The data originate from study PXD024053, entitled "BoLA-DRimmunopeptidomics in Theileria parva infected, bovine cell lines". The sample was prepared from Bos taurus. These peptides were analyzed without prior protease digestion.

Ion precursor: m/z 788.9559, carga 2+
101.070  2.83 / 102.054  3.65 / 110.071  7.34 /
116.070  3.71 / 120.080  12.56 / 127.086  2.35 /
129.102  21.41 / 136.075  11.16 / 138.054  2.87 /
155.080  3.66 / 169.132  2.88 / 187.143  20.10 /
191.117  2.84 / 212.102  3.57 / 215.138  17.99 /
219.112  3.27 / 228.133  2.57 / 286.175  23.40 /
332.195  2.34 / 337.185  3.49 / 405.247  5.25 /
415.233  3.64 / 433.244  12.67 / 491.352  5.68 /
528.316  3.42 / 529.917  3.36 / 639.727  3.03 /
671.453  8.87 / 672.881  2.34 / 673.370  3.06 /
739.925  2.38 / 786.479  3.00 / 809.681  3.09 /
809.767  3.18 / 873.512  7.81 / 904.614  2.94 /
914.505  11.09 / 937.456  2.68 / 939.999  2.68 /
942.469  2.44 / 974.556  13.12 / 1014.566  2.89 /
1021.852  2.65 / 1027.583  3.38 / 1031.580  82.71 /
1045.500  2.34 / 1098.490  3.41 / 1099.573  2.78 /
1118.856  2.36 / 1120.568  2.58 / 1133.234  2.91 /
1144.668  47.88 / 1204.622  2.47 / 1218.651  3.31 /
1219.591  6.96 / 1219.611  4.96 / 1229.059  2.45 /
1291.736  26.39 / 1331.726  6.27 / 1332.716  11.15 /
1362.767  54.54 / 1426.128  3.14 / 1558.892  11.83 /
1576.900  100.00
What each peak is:
671.453,y6
786.479,y7 +D
873.512,y8 +S
974.556,y9 +T
1031.580,y10 +G
1144.668,y11 +L
1291.736,y12 +F
1362.767,y13 +A
215.138,b2 +TI
286.175,b3 +A
433.244,b4 +F
1218.651,b12
1331.726,b13 +L
672.881,y13-H2O^2
673.370,y13-NH3^2
415.233,b4-H2O
528.316,b5-H2O
187.143,a2
405.247,a4
1576.900,parent
191.117,internal AF-CO
219.112,internal AF
332.195,internal IAF
120.080,F immonium
Match: TIAFLGTSDGRVLKV (prob. 0.99)
Formula: C71H121N19O21
Mass error: -0.8 ppm
Intensity explained: 72%
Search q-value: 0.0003
Source protein: Plexin-B2 (PLXNB2, G3X755)
Location: 501-515
Taxon: Bos taurus